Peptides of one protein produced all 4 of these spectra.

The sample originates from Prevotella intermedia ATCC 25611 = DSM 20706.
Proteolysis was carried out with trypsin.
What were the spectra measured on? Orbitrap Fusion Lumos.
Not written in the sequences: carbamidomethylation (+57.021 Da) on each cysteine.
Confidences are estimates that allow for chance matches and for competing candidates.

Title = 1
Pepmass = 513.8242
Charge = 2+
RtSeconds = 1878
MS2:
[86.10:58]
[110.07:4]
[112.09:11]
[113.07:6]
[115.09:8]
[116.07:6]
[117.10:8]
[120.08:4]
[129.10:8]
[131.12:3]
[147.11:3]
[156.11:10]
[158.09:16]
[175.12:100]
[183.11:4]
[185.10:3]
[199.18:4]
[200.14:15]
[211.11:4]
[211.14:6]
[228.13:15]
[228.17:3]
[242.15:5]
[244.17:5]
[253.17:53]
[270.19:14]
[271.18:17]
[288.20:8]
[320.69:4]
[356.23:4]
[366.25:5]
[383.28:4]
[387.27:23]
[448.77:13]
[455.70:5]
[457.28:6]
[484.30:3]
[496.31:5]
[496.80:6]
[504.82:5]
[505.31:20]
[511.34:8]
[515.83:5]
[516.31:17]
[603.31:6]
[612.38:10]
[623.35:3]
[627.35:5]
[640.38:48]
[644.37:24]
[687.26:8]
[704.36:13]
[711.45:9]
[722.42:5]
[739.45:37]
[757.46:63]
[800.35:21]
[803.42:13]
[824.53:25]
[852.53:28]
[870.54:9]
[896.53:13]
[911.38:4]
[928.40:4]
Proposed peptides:
1. LRLQEVLR | confident
Marked peaks: 175.12 [y(1)] | 757.46 [y(6)] | 86.10 [immonium L/I] | 253.17 [b(2)-17] | 640.38 [b(5)] | 739.45 [b(6)] | 852.53 [b(7)] | 824.53 [a(7)] | 644.37 [y(5)] | 387.27 [y(3)] | 505.31 [p-17^2] | 271.18 [y(2)-17] | 516.31 [y(4)] | 158.09 [y(1)-17] | 270.19 [b(2)] | 448.77 [y(7)-17^2] | 896.53 [y(7)-17] | 112.09 [immonium R-17] | 612.38 [a(5)] | 711.45 [a(6)] | 288.20 [y(2)] | 511.34 [b(4)] | 457.28 [y(7)^2] | 242.15 [LQ internal] | 722.42 [b(6)-17] | 627.35 [y(5)-17] | 366.25 [b(3)-17] | 504.82 [p-18^2] | 320.69 [b(5)^2] | 383.28 [b(3)] | 623.35 [b(5)-17]

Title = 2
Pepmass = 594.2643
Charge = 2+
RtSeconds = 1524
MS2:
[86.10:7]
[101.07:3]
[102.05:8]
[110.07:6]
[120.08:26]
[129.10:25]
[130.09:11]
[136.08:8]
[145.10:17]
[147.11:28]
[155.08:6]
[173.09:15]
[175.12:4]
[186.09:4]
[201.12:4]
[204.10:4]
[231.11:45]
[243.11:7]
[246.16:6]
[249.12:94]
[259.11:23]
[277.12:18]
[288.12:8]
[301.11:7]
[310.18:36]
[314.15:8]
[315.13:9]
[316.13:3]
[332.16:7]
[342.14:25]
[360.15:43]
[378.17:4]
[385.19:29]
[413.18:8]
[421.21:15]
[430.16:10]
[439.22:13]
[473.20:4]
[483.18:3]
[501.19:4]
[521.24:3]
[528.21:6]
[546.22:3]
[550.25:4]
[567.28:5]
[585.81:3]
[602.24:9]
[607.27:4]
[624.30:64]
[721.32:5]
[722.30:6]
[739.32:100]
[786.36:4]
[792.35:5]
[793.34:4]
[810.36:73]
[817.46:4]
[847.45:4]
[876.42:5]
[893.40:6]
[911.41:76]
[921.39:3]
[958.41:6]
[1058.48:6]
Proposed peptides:
1. EFTADGQEYK | confident
Marked peaks: 739.32 [y(6)] | 249.12 [a(2)] | 911.41 [y(8)] | 810.36 [y(7)] | 624.30 [y(5)] | 360.15 [b(3)-18] | 310.18 [y(2)] | 147.11 [y(1)] | 120.08 [immonium F] | 129.10 [y(1)-18] | 259.11 [b(2)-18] | 277.12 [b(2)] | 145.10 [TA-28 internal] | 421.21 [y(3)-18] | 173.09 [TA internal] | 439.22 [y(3)] | 130.09 [y(1)-17] | 430.16 [DGQE internal] | 315.13 [GQE internal] | 288.12 [TAD internal] | 136.08 [immonium Y] | 102.05 [a(1)] | 301.11 [DGQ internal] | 722.30 [y(6)-17] | 1058.48 [y(9)] | 893.40 [y(8)-18] | 155.08 [TA-18 internal] | 567.28 [y(4)] | 721.32 [y(6)-18] | 792.35 [y(7)-18] | 186.09 [GQ internal] | 550.25 [y(4)-17] | 378.17 [b(3)] | 607.27 [y(5)-17] | 101.07 [immonium Q] | 546.22 [b(5)-18]

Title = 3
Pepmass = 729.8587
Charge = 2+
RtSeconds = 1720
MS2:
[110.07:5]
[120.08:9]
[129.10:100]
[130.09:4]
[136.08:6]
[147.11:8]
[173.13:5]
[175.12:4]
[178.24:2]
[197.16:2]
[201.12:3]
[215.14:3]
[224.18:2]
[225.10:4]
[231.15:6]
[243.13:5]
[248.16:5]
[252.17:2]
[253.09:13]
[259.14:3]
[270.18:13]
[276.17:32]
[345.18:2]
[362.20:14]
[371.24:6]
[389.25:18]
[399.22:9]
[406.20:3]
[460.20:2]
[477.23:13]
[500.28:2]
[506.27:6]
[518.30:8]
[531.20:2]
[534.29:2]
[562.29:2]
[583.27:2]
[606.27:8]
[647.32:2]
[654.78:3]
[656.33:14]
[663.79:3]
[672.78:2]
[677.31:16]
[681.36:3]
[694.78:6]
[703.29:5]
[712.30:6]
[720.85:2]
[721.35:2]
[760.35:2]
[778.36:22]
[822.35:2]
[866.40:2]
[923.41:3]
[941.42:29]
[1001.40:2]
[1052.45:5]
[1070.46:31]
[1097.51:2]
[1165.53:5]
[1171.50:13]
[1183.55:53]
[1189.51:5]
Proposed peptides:
1. FKLEYTAEDNTK | confident
Marked peaks: 129.10 [y(1)-18] | 1183.55 [y(10)] | 276.17 [b(2)] | 1070.46 [y(9)] | 941.42 [y(8)] | 778.36 [y(7)] | 389.25 [b(3)] | 677.31 [y(6)] | 362.20 [y(3)] | 656.33 [y(11)^2] | 477.23 [y(4)] | 120.08 [immonium F] | 147.11 [y(1)] | 606.27 [y(5)] | 518.30 [b(4)] | 136.08 [immonium Y] | 371.24 [b(3)-18] | 243.13 [LE internal] | 1165.53 [y(10)-18] | 1052.45 [y(9)-18] | 248.16 [y(2)] | 130.09 [y(1)-17] | 923.41 [y(8)-18] | 681.36 [b(5)] | 215.14 [LE-28 internal] | 259.14 [b(2)-17] | 406.20 [LEY internal] | 760.35 [y(7)-18] | 721.35 [p-18^2 iso1] | 720.85 [p-18^2] | 345.18 [y(3)-17] | 647.32 [y(11)-18^2] | 460.20 [y(4)-17] | 1097.51 [b(9)] | 534.29 [KLEY internal] | 500.28 [b(4)-18] | 583.27 [y(10)-18^2]

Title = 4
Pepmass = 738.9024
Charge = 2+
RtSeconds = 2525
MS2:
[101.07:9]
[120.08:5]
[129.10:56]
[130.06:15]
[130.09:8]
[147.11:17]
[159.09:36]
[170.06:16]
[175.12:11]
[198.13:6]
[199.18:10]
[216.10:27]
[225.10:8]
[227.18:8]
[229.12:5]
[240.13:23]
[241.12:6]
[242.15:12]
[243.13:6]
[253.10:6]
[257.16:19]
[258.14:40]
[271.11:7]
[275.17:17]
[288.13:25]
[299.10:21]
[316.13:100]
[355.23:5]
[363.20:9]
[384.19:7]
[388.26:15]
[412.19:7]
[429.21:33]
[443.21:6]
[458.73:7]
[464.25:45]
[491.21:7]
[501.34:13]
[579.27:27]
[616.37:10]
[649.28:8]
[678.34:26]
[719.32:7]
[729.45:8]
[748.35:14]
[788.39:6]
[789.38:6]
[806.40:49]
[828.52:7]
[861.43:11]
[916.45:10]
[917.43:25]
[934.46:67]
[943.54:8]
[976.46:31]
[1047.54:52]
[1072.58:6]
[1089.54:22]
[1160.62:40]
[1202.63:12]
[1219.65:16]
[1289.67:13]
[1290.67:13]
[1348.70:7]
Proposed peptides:
1. KEFEDVIDIIQK | confident
Marked peaks: 129.10 [y(1)-18] | 258.14 [b(2)] | 976.46 [b(8)] | 240.13 [b(2)-18] | 1089.54 [b(9)] | 257.16 [y(2)-18] | 275.17 [y(2)] | 147.11 [y(1)] | 1219.65 [y(10)] | 388.26 [y(3)] | 748.35 [b(6)] | 501.34 [y(4)] | 1202.63 [b(10)] | 861.43 [b(7)] | 616.37 [y(5)] | 101.07 [immonium Q] | 943.54 [y(8)] | 130.09 [y(1)-17] | 649.28 [b(5)] | 729.45 [y(6)] | 828.52 [y(7)] | 491.21 [FEDV internal] | 1348.70 [y(11)] | 1072.58 [y(9)] | 241.12 [b(2)-17] | 443.21 [DVID internal] | 355.23 [IIQ internal] | 120.08 [immonium F]
Probable second peptide in the scan: WELLQQVDTSTR/2 at m/z 738.38, with 175.12 [y(1)] | 316.13 [b(2)] | 363.20 [y(3)] | 429.21 [b(3)] | 464.25 [y(4)] | 579.27 [y(5)] | 678.34 [y(6)] | 806.40 [y(7)] | 934.46 [y(8)] | 1047.54 [y(9)] | 1160.62 [y(10)] | 1289.67 [y(11)]

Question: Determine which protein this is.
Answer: Threonine--tRNA ligase (thrS, A0A0S3UHV0).

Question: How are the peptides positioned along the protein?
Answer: EFTADGQEYK (149-158), LRLQEVLR (277-284), KEFEDVIDIIQK (400-411), FKLEYTAEDNTK (502-513).

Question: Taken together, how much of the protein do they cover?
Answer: A total of 42 of 649 residues (6%).